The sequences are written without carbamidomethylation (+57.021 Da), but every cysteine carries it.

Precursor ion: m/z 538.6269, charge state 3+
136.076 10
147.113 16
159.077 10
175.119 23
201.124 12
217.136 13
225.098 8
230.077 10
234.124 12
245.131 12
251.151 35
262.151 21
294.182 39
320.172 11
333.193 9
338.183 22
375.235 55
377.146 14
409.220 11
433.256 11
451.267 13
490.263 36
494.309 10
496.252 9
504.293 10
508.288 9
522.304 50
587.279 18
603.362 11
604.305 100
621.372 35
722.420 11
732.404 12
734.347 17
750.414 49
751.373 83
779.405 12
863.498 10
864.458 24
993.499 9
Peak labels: 175.119 [y1], 262.151 [y2], 375.235 [y3], 490.263 [y4], 604.305 [y5], 751.373 [y6], 864.458 [y7], 993.499 [y8], 251.151 [b2], 338.183 [b3], 451.267 [b4], 522.304 [b5], 621.372 [b6], 750.414 [b7], 863.498 [b8], 587.279 [y5-NH3], 734.347 [y6-NH3], 320.172 [b3-H2O], 433.256 [b4-H2O], 504.293 [b5-H2O], 603.362 [b6-H2O], 732.404 [b7-H2O], 494.309 [a5], 722.420 [a7], 201.124 [SL internal], 225.098 [HS internal], 230.077 [ND internal], 377.146 [FND internal], 409.220 [HSLA internal]
Peptide: LHSLAVELFNDISR - 0.99
PTMs: none
Chemical formula: C72H116N20O22
Calculated monoisotopic mass: 1612.8573 Da
Mass error: +1.0 ppm
Matched intensity: 83%
Bond coverage: 12 of 13
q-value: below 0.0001
Protein: Na/Pi-cotransporter II-like protein (HMPREF0397_2110, D5RFX5)
Organism: Fusobacterium nucleatum
Observed mass: 1612.859 Da

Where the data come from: Material from Fusobacterium nucleatum subsp. nucleatum ATCC 23726 was analysed. The sample: strain: ATCC 23726; material: cells; genome: NZ_CP028109.1. The peptides come from proteins digested with trypsin. For these measurements the instrument was Orbitrap Fusion and fragmentation was done by HCD.